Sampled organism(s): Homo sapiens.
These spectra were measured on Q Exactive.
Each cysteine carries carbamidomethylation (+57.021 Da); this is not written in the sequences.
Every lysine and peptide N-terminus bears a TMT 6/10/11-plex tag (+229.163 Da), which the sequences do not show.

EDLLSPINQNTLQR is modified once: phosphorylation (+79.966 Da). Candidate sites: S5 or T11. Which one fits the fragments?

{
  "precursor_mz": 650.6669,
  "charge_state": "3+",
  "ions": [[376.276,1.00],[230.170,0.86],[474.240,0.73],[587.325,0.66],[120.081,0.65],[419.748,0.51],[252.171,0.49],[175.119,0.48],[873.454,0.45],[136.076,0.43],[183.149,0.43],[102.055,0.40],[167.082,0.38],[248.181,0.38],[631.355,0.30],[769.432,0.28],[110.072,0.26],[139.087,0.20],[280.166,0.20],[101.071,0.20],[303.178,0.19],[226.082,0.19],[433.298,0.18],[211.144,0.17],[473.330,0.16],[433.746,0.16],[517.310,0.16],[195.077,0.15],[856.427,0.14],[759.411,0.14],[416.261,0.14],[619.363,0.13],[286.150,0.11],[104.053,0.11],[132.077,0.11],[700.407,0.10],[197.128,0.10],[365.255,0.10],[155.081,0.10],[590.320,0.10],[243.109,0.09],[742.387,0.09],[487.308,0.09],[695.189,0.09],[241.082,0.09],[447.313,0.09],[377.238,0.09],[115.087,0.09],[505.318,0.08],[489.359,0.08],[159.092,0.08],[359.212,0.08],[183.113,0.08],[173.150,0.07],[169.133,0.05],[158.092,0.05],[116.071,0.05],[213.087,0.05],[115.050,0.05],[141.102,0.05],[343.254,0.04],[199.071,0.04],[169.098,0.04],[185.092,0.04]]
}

The ion evidence from y4+ at 517.310, y5+ at 631.355 and y7+ at 873.454 matches a modified S5 and not a modification on T11. It is on S5, making the peptide EDLLS(ph)PINQNTLQR.

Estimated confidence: near certain
Fragment ions: 175.119 (y1+) | 303.178 (y2+) | 416.261 (y3+) | 517.310 (y4+) | 631.355 (y5+) | 759.411 (y6+) | 873.454 (y7+) | 359.212 (b1+) | 474.240 (b2+) | 587.325 (b3+) | 700.407 (b4+) | 158.092 (y1-NH3+) | 286.150 (y2-NH3+) | 742.387 (y6-NH3+) | 856.427 (y7-NH3+) | 769.432 (b5-H3PO4+) | 101.071 (imm Q) | 102.055 (imm E) | 230.170 (cleaved tag)